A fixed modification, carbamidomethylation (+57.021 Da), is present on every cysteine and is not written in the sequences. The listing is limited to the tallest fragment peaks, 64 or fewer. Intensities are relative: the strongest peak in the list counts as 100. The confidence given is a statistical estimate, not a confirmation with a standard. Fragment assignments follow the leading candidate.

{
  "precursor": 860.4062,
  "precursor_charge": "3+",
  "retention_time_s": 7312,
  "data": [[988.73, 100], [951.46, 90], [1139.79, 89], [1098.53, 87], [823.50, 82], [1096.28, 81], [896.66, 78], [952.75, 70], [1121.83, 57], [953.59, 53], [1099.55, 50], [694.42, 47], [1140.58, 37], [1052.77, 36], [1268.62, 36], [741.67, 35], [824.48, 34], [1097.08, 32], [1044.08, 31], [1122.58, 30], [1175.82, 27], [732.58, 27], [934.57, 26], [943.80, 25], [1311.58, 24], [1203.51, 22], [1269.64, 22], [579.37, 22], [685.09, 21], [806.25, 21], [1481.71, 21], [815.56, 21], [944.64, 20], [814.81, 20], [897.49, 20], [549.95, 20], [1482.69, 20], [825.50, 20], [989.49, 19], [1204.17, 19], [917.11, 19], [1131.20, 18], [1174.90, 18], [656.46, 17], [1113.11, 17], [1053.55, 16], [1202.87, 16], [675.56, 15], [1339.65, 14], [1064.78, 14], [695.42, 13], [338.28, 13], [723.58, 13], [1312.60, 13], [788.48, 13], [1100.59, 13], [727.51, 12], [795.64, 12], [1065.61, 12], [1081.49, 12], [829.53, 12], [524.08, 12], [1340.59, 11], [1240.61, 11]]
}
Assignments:
  338.28 y(2)
  579.37 y(4)
  694.42 y(5)
  823.50 y(6)
  951.46 y(7)
  1098.53 y(8)
  549.95 y(8)^2+
  1268.62 y(10)
  1339.65 y(11)
  795.64 y(13)^2+
  896.66 y(15)^2+
  952.75 y(16)^2+
  988.73 y(17)^2+
  1052.77 y(18)^2+
  1096.28 y(19)^2+
  1139.79 y(20)^2+
  788.48 b(8)
  1240.61 b(12)
  1311.58 b(13)
  656.46 b(13)^2+
  685.09 b(14)^2+
  1481.71 b(15)
  741.67 b(15)^2+
  814.81 b(16)^2+
  1121.83 b(21)^2+
  1203.51 b(22)^2+
  1081.49 y(8)-NH3
  732.58 b(15)-H2O^2+
  695.42 y(5) isotope
  824.48 y(6) isotope
  1099.55 y(8) isotope
  1269.64 y(10) isotope
  1312.60 b(13) isotope
  1340.59 y(11) isotope
  1482.69 b(15) isotope
Sequences that fit:
1. DDASSQALSDHLAGLFQEDQLYR 99%
Modified residues: none | Calculated monoisotopic mass: 2578.1936 Da | Precursor error: +1.2 ppm | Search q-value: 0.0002 | Protein's organism: Drosophila melanogaster | Neutral mass: 2578.197 Da

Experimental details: Species: Drosophila melanogaster. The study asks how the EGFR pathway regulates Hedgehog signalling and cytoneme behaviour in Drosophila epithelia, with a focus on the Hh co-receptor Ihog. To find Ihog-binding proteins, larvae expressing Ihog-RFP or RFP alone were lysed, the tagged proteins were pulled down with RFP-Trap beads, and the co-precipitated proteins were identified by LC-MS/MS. Proteins were cut into peptides with trypsin. Spectra were recorded on LTQ Orbitrap Velos using CID fragmentation. The fragment scans are low resolution (about ±0.5 m/z).